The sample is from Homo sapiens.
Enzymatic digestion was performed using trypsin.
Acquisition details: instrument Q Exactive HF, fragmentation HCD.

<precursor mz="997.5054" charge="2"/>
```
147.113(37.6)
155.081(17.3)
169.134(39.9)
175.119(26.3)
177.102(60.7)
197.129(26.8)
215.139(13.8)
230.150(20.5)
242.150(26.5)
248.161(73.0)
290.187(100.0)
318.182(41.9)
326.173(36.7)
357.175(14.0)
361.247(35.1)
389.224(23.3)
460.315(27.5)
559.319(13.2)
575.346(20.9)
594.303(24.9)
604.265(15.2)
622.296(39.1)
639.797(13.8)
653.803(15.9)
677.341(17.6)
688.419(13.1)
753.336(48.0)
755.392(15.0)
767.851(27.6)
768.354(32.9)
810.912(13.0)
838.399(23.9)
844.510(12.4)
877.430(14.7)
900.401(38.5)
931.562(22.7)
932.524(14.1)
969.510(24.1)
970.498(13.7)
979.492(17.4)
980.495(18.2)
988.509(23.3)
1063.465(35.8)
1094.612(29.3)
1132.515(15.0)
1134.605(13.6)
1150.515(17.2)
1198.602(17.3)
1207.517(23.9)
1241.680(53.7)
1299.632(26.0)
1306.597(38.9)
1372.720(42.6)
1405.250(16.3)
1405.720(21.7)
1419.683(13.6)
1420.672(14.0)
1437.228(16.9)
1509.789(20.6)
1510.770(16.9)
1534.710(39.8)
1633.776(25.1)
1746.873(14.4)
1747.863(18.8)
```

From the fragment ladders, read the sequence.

A precursor at m/z 997.5054 with charge 2+ means a neutral mass of 1992.996 Da.

y ions read from the C-terminal end; the starting point is water plus a proton (19.018):
y1 147.113: +128.095 = K
y2 248.161: +101.048 = T
y3 361.247: +113.086 = L/I
y4 460.315: +99.068 = V
y5 575.346: +115.031 = D
y6 688.419: +113.073 = L/I
y ion 844.510: +156.091 = maybe R, or G + V; order not shown
y ion 931.562: +87.052 = S
y ion 1094.612: +163.050 = Y
y ion 1241.680: +147.068 = F
y ion 1372.720: +131.040 = M
y ion 1509.789: +137.069 = H
From the last y ion up to MH+: 484.21 = a gap, left open

With a proton (1.007) as the starting point, the b ladder from the N-terminus reads:
b2 242.150: +241.143 = maybe L/I + Q; order not shown
b3 357.175: +115.025 = D
b5 622.296: +265.121 = maybe H + Q; order not shown
b6 753.336: +131.040 = M
b7 900.401: +147.065 = F
b8 1063.465: +163.064 = Y
b9 1150.515: +87.050 = S
b10 1207.517: +57.002 = G
b11 1306.597: +99.080 = V
b12 1419.683: +113.086 = L/I
b13 1534.710: +115.027 = D
b14 1633.776: +99.066 = V
b15 1746.873: +113.097 = L/I
From the final b ion to the whole peptide (MH+ minus water): 229.12 = maybe Q + T; order not shown

Joining the ladders at b 357.175 and y 1509.789: 128.05 = Q

That gives [241.143 Da]DQHMFYSGVLDVLTK; these steps do not settle the rest. Read L as L or I.

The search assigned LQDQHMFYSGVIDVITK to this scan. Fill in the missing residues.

241.143 Da is LQ, whose residues add up to 241.143.
Peptide mass: 1992.998 Da (calculated).

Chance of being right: 0.99
Marked peaks:
147.113	y1
248.161	y2
361.247	y3
460.315	y4
575.346	y5
688.419	y6
844.510	y8
931.562	y9
1094.612	y10
1241.680	y11
1372.720	y12
1509.789	y13
755.392	y13(2+)
242.150	b2
357.175	b3
622.296	b5
753.336	b6
900.401	b7
1063.465	b8
1150.515	b9
1207.517	b10
604.265	b10(2+)
1306.597	b11
653.803	b11(2+)
1419.683	b12
1534.710	b13
767.851	b13(2+)
1633.776	b14
1746.873	b15
230.150	y2-18
810.912	y14-17(2+)
594.303	a5
988.509	prec-18(2+)
197.129	internal IT-18
215.139	internal IT
768.354	b13(2+) M+1
1747.863	b15 M+1